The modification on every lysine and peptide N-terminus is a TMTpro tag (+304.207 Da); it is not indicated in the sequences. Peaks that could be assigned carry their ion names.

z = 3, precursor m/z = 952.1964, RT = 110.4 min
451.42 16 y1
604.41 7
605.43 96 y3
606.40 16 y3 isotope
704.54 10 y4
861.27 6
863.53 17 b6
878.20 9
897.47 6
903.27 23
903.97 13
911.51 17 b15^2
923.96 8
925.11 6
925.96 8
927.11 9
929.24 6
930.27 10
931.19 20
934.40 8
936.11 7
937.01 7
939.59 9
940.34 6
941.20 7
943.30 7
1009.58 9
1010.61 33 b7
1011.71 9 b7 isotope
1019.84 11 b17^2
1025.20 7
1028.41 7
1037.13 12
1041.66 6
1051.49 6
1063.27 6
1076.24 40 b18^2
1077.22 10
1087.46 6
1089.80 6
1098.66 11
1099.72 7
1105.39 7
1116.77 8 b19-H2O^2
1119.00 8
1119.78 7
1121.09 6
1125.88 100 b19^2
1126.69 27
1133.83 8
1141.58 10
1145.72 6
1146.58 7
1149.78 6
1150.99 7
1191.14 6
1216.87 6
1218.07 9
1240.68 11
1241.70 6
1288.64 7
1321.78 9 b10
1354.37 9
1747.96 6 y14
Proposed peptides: {"ADVTTAFPTLGTDQVSELVPGK": "90%"}
Molecular formula: C115[13C]14H210N26[15N]4O41
Mass error: +1.9 ppm
Matched intensity: 48%
Backbone bonds with an ion: 9 of 21
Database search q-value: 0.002
Organism: Homo sapiens

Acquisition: Taxonomy: Homo sapiens. Recorded for this sample: strain: HEK293T; material: cultured cells; extract: AHA-labelled newly synthesized proteins, streptavidin enrichment. Proteins were subjected to digestion with trypsin. Instrument: Orbitrap Fusion Lumos (fragmentation by CID). Fragment tolerance: 0.5 m/z.